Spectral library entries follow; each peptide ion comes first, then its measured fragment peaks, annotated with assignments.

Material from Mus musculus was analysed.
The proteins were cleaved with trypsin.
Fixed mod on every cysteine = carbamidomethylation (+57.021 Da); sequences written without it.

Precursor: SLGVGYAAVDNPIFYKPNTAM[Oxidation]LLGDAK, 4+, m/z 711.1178
```text
[101.071, 55]
[104.053, 88] "Imm-M"
[110.071, 67]
[120.081, 214] "Imm-F"
[129.102, 815] "y1-18"
[136.076, 347] "Imm-Y"
[143.118, 53] "internal LG-28"
[147.113, 92] "y1"
[157.097, 63] "internal GV"
[159.091, 110]
[171.113, 52] "internal LG"
[173.128, 1000] "a2"
[175.119, 108]
[183.149, 311] "internal PI-28"
[193.097, 168] "internal GY-28"
[200.140, 66] "y2-18"
[201.123, 349] "b2"
[211.144, 153] "internal PI"
[218.150, 261] "y2"
[221.092, 110] "internal GY"
[230.077, 62] "internal DN"
[240.134, 66] "b3-18"
[246.091, 52]
[258.144, 350] "b3"
[283.143, 96]
[292.129, 150] "internal GYA"
[292.166, 107] "internal YK"
[329.218, 145] "a4"
[346.181, 60]
[357.215, 55] "b4"
[358.213, 120] "internal PIF"
[363.163, 78]
[390.197, 124] "y4"
[503.282, 98] "y5"
[521.274, 70] "internal PIFY"
[546.263, 242]
[573.798, 54] "y11^2"
[598.993, 53] "y16^3"
[616.369, 54] "y6"
[630.326, 54] "b7-18"
[637.845, 134] "y12^2"
[649.365, 56]
[659.346, 315]
[701.358, 70] "b8-18"
[705.854, 86]
[719.374, 124] "b8"
[760.907, 96] "y14-64^2"
[763.408, 87] "y7"
[772.433, 78]
[792.907, 223] "y14^2"
[798.889, 76]
[849.443, 68] "y15^2"
[865.977, 67] "y16-64^2"
[866.473, 106] "y16-64^2 iso1"
[886.471, 123]
[891.937, 79]
[897.973, 167] "y16^2"
[898.477, 232] "y16^2 iso1"
[1013.011, 73]
[1047.515, 64] "b11"
[1082.579, 254] "y11-64"
[1146.581, 496] "y11"
[1179.618, 59]
[1274.679, 64] "y12"
```
Match confidence: 99%